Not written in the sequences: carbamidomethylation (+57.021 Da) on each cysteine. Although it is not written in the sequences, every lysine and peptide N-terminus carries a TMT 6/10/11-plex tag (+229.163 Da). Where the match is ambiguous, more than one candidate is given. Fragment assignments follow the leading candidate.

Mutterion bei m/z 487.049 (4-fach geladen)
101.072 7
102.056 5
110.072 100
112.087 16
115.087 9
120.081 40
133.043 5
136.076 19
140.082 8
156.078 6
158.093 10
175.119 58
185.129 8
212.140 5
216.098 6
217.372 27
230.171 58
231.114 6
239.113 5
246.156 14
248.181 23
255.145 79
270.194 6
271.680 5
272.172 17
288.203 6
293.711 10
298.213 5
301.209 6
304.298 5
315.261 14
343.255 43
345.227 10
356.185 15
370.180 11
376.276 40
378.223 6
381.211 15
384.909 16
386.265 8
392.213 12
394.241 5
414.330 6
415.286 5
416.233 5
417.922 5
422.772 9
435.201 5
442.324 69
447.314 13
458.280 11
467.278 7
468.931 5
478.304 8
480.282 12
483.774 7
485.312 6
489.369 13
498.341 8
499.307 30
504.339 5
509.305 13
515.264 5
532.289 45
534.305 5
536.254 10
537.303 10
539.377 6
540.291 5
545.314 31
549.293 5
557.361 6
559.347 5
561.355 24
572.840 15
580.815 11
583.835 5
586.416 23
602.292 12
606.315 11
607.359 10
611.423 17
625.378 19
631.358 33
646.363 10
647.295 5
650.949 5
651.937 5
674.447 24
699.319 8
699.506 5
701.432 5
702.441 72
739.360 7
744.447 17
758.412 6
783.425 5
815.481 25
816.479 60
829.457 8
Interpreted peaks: y1 +K 376.276 | y2 +L 489.369 | y3 +P 586.416 | y3(2+) 293.711 | y9(2+) 631.358 | b3(2+) +KPS 386.265 | b5(2+) +PE 499.307 | b6(2+) +F 572.840 | b7-H2O(2+) 607.359 | immonium Q 101.072 | immonium E 102.056 | immonium F 120.081 | cleaved tag 230.171
Candidate peptides: {"KPSPEFSQPLK": 0.90}
Modified residues: only the fixed ones; Elemental formula: C82[13C]12H152N17[15N]3O23; Calculated mass: 1944.1653 Da; Matched intensity: 18%; Backbone bonds with an ion: 7 of 10; Neutral mass: 1944.167 Da
Probable second peptide in the scan: SLDTHVTNNLHSIIR, 4+, precursor 488.03. Ions: y1 175.119 | y2 288.203 | b3 545.314 | y5 625.378 | b4 646.363 | b5 783.425

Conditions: Organism: Rattus norvegicus. Recorded for this sample: material: adenohypophysis; multiplexed conditions: negative control and GnRH (gonadorelin) treated. Protease for the digest: trypsin. How were the spectra acquired? On Q Exactive HF, using HCD.